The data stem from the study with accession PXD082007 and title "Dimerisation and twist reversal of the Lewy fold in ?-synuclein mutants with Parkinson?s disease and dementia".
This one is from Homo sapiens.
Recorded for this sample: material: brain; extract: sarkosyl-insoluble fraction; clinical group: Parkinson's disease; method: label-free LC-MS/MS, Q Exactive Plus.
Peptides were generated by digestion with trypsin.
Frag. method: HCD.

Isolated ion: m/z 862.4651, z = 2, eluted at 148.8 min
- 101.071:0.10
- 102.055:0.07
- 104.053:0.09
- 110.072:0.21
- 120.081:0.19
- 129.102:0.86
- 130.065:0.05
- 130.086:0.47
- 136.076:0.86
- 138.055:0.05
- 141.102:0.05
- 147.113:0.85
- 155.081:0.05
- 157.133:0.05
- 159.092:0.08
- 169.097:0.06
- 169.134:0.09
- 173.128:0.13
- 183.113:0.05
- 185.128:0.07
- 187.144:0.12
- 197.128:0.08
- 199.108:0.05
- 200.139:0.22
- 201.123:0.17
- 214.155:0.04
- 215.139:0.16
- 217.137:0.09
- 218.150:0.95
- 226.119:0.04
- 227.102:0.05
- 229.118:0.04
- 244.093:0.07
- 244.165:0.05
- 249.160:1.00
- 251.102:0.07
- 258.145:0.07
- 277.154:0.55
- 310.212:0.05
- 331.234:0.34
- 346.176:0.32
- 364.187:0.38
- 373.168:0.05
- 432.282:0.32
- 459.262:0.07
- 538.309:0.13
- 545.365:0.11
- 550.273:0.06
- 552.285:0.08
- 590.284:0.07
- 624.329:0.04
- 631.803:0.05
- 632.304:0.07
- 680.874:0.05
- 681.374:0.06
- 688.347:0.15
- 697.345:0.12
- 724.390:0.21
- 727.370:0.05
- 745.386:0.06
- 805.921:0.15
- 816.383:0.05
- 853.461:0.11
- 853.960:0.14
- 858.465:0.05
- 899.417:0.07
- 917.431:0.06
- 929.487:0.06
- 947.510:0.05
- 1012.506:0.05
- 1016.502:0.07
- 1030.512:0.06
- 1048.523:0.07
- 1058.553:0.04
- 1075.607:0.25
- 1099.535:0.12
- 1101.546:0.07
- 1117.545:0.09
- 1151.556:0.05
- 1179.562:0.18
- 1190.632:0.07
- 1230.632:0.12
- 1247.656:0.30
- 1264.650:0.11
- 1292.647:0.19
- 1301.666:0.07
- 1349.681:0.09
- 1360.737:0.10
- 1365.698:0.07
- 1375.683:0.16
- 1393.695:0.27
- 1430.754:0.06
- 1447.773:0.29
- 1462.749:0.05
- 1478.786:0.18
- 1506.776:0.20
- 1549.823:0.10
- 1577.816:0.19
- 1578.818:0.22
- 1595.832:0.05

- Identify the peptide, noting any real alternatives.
  LYSLGN(+0.98)GRWMLTLAK 99%

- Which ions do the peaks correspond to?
  M immonium (104.053) | y1-H2O (129.102) | y1-NH3 (130.086) | Y immonium (136.076) | y1 (147.113) | int(LA-CO) (157.133) | W immonium (159.092) | int(LA) (185.128) | int(LT-CO) (187.144) | int(LT-H2O) (197.128) | y2-H2O (200.139) | y2-NH3 (201.123) | int(LT) (215.139) | y2 (218.150) | a2 (249.160) | int(YS) (251.102) | int(SLG) (258.145) | b2 (277.154) | y3 (331.234) | b3-H2O (346.176) | b3 (364.187) | int(SLGN(+0.98)) (373.168) | y4 (432.282) | b4-H2O (459.262) | y9++ (538.309) | y5 (545.365) | b10++ (590.284) | y11++ (624.329) | y12++ (680.874) | y12++ isotope (681.374) | b12-H2O++ (688.347) | b12++ (697.345) | y13++ (724.390) | b13-NH3++ (745.386) | y14++ (805.921) | precursor-H2O++ (853.461) | precursor-H2O++ isotope (853.960) | b9-H2O (1030.512) | b9 (1048.523) | y9 (1075.607) | b10 (1179.562) | y10 (1190.632) | y11-NH3 (1230.632) | y11 (1247.656) | a11 (1264.650) | b11 (1292.647) | y12 (1360.737) | a12 (1365.698) | b12-H2O (1375.683) | b12 (1393.695) | y13-NH3 (1430.754) | y13 (1447.773) | a13 (1478.786) | b13 (1506.776) | a14 (1549.823) | b14 (1577.816) | b14 isotope (1578.818)

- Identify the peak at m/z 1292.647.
  m/z 1292.647 is labelled b11, which refers to the first 11 residues (LYSLGNGRWML), charge 1+.

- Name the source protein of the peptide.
  2',3'-cyclic-nucleotide 3'-phosphodiesterase (CNP, P09543), residues 372 to 386.